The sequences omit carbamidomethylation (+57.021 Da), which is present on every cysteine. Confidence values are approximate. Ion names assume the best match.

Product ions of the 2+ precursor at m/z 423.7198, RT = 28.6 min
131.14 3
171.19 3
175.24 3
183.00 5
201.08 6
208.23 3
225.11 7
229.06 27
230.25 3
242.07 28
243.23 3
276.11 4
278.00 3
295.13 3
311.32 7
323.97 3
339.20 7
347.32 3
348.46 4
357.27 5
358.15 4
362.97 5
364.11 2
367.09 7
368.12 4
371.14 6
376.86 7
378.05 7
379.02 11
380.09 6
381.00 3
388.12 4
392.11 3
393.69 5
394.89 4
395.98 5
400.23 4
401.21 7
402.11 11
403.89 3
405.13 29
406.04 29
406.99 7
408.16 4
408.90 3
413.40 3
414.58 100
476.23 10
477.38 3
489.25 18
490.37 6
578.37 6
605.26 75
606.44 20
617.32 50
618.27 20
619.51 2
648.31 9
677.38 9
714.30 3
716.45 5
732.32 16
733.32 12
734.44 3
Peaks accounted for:
mz,ion
175.24,y1 +R
276.11,y2 +T
347.32,y3 +A
476.23,y4 +E
605.26,y5 +E
242.07,b2 +IQ
371.14,b3 +E
225.11,b2-NH3
414.58,parent-H2O^2
477.38,y4 13C
606.44,y5 13C
Proposed sequence: IQEEATR 50% / LKDDEAR 45%
Another sequence also explains some of the peaks.
Measured neutral mass: 845.425 Da

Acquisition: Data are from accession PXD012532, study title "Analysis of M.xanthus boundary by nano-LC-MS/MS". Sampled organism(s): Myxococcus xanthus DK 1622. Experimental condition: strain: DK1622; material: colony cells from interaction zone; medium: CTT agar (1.5%); pairing: wild type with wild type (non-boundary); genotype: wild type. Proteolytic enzyme: trypsin. Instrument: LTQ Orbitrap Velos, CID. Fragment tolerance: 0.5 m/z.